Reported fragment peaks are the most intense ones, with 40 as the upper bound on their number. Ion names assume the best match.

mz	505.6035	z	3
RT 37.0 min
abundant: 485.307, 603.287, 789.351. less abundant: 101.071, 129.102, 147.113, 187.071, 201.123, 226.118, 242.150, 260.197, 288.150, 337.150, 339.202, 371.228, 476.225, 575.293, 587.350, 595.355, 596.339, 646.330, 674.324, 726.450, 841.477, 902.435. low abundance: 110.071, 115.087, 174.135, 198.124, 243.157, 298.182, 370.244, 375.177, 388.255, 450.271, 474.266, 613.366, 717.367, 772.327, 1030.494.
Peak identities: [(147.11, "y1"), (260.20, "y2"), (388.26, "y3"), (485.31, "y4"), (243.16, "y4²⁺"), (613.37, "y5"), (726.45, "y6"), (841.48, "y7"), (375.18, "b2"), (603.29, "b4"), (674.32, "b5"), (789.35, "b6"), (902.44, "b7"), (1030.49, "b8"), (129.10, "y1-H2O"), (370.24, "y3-H2O"), (371.23, "y3-NH3"), (596.34, "y5-NH3"), (772.33, "b6-NH3"), (476.23, "a3"), (575.29, "a4"), (646.33, "a5"), (187.07, "int. AD"), (198.12, "int. QP-CO"), (226.12, "int. QP"), (242.15, "int. LQ"), (339.20, "int. LQP"), (101.07, "immonium Q")]
First choice: RW[Dioxidation]EVADLQPQLK [85%]
Elemental formula: C67H107N19O21; Theoretical neutral mass: 1513.7889 Da; Precursor error: -0.1 ppm; Bonds covered: 9 of 11; Protein match: Cytochrome b-c1 complex subunit 2, mitochondrial (UQCRC2, P22695); Protein positions: 148-159

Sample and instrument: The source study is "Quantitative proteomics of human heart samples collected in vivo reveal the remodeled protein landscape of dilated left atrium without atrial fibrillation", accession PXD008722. Species of origin: Homo sapiens. Conditions of this sample: material: right atrium biopsy; clinical group: mitral valve regurgitation; fraction: 8. Enzyme: trypsin. The instrument in this experiment was Q Exactive; ions were fragmented by HCD.